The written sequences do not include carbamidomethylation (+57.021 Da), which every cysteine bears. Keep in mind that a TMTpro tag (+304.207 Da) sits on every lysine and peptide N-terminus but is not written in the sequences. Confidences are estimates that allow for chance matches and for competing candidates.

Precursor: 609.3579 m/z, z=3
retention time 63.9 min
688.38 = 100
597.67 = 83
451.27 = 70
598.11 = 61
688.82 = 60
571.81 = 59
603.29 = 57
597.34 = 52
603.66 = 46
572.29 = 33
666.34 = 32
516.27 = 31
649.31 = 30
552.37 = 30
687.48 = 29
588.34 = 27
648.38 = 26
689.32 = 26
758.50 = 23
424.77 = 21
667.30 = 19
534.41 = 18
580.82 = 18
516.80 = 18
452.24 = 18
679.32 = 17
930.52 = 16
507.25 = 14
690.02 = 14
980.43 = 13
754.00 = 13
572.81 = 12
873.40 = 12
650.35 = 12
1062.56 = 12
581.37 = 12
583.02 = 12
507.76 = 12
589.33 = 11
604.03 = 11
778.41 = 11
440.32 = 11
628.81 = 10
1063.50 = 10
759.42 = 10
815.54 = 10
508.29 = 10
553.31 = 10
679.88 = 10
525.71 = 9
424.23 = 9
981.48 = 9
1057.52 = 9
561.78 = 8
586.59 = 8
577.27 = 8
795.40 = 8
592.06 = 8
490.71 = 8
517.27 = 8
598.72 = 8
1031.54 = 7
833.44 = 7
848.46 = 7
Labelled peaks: 451.27 y_1, 552.37 y_2, 666.34 y_3, 795.40 y_4, 588.34 b_3, 687.48 b_4, 758.50 b_5, 815.54 b_6, 930.52 b_7, 1031.54 b_8, 516.27 b_8²⁺, 580.82 b_9²⁺, 688.38 b_11²⁺, 648.38 y_3-H2O, 778.41 y_4-NH3, 571.81 b_9-H2O²⁺, 603.29 parent-H2O³⁺, 452.24 y_1 iso1, 553.31 y_2 iso1, 589.33 b_3 iso1, 759.42 b_5 iso1
Best match: VALVAGDTENTK
Reliability: near certain
Other possibilities: none
Modifications: only the fixed ones
Elemental formula: C67[13C]14H138N16[15N]4O26
Explained intensity: 43%
Backbone bonds with an ion: 9 of 11
Species: Macaca mulatta
Observed mass: 1825.052 Da
Termini: one end was not made by the enzyme
Stretches of unproven order: V1-L3

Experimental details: Taxon: Macaca mulatta. Conditions of this sample: run type: fraction series; material: seminal fluid; mixed conditions: pre-THC, moderate THC, heavy THC and post-discontinuation samples plus pooled reference. The protein sample was treated with trypsin for digestion. The mass spectrometer used for acquisition was Orbitrap Fusion. Fragment tolerance: 0.5 m/z.